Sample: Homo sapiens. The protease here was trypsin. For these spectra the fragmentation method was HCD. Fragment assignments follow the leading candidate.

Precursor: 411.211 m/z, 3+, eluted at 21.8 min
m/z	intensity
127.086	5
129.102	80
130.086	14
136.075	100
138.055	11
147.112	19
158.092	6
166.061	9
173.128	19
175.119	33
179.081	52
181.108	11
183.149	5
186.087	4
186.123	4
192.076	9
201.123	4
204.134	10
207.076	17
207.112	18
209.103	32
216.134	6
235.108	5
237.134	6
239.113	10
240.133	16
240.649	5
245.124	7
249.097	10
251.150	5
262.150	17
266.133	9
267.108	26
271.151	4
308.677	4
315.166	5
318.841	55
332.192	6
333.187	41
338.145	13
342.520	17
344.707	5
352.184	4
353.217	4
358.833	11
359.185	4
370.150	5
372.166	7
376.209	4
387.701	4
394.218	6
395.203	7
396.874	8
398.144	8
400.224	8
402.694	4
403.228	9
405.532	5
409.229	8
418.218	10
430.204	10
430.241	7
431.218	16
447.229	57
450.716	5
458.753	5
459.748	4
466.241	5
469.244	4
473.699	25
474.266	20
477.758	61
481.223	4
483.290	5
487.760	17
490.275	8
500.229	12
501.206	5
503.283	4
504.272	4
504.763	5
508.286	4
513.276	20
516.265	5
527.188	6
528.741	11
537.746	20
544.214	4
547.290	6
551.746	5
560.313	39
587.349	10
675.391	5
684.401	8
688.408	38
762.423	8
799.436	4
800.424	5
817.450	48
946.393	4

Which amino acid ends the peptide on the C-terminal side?
R, that is, arginine.

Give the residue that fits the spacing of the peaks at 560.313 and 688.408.
Gap 128.095: lysine (K), residue mass 128.095.

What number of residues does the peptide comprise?
Residue count: 10.

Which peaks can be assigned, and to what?
175.119: y_1 | 262.150: y_2 | 333.187: y_3 | 447.229: y_4 | 560.313: y_5 | 688.408: y_6 | 344.707: y_6(2+) | 817.450: y_7 | 409.229: y_7(2+) | 477.758: y_8(2+) | 318.841: y_8(3+) | 513.276: y_9(2+) | 342.520: y_9(3+) | 207.076: b_1 | 544.214: b_4 | 158.092: y_1-17 | 245.124: y_2-17 | 430.204: y_4-17 | 799.436: y_7-18 | 800.424: y_7-17 | 400.224: y_7-18(2+) | 469.244: y_8-17(2+) | 504.272: y_9-18(2+) | 504.763: y_9-17(2+) | 179.081: a_1 | 405.532: p-17(3+) | 181.108: internal-AH-28 | 186.087: internal-NA | 209.103: internal-AH | 239.113: internal-HE-28 | 249.097: internal-HE-18 | 267.108: internal-HE | 338.145: internal-AHE | 395.203: internal-HEK | 466.241: internal-AHEK | 508.286: internal-HEKL | 136.075: imm. Y

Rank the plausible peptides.
[Carbamyl]-YAHEKLNASR (very strong, 99%)